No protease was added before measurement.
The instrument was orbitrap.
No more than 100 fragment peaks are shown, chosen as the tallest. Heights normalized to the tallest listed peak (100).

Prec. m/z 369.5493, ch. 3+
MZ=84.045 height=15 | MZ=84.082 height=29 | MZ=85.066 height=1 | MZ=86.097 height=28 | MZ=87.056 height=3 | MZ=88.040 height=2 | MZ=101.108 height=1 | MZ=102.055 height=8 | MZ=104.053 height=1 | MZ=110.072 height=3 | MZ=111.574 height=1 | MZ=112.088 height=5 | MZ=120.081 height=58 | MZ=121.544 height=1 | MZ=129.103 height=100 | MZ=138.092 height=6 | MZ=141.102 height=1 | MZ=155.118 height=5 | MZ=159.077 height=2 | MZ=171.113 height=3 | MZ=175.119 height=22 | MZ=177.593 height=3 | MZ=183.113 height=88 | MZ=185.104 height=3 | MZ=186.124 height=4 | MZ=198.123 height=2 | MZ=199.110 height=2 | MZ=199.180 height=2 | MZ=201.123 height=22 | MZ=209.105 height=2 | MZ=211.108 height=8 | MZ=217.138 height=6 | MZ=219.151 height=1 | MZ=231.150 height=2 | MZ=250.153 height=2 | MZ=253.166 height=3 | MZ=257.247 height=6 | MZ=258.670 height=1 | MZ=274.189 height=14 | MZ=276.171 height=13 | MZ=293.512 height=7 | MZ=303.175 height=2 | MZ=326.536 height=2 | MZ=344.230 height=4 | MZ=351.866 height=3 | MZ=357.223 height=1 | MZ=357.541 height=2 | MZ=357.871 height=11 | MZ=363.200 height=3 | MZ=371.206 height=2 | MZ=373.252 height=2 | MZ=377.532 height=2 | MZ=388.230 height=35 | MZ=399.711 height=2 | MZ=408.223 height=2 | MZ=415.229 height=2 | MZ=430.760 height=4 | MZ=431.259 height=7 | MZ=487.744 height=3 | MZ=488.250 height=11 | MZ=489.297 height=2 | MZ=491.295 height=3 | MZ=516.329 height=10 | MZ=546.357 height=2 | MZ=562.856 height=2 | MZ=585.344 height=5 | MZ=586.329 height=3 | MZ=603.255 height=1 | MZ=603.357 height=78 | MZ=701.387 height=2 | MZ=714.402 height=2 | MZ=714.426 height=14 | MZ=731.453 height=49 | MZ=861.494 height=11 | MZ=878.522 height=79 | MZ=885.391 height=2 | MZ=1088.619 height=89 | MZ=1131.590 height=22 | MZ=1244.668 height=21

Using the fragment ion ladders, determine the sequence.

The precursor appears at m/z 369.5493 with charge 3+; its neutral mass is 1105.626 Da.

From the C-terminus, the y series, with water plus one proton (19.018) as its origin:
y1 175.119: +156.101 = R
y2 274.189: +99.070 = V
y3 388.230: +114.041 = N
y4 516.329: +128.099 = K
y5 603.357: +87.028 = S
y6 731.453: +128.096 = K
y7 878.522: +147.069 = F
MH+ exceeds the last y ion by 228.11, corresponding to a mass that would fit D + L/I, or E + V, or M + P

From these steps alone: [gap 228.11]FKSKNVR.

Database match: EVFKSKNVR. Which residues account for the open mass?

228.11 Da is EV, whose residues add up to 228.111.
Whole peptide: calculated 1105.624 Da, measured 1105.626.

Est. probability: 99%
Explained peaks:
ion	m/z
imm(E-H2O)	84.045
imm(K-NH3)	84.082
imm(N)	87.056
imm(K)	101.108
a1	102.055
imm(R-NH3)	112.088
imm(F)	120.081
y1	175.119
a2	201.123
b2-H2O	211.108
y4-NH3^2+	250.153
y4^2+	258.670
y2	274.189
internal-FK	276.171
y7^3+	293.512
y8^3+	326.536
internal-KSK	344.230
y6-H2O^2+	357.223
y3-NH3	371.206
y3	388.230
b7-H2O^2+	408.223
y7-H2O^2+	430.760
y8^2+	489.297
internal-FKSK	491.295
y4	516.329
y5-H2O	585.344
y5-NH3	586.329
y5	603.357
y6-NH3	714.426
y6	731.453
y7-NH3	861.494
y7	878.522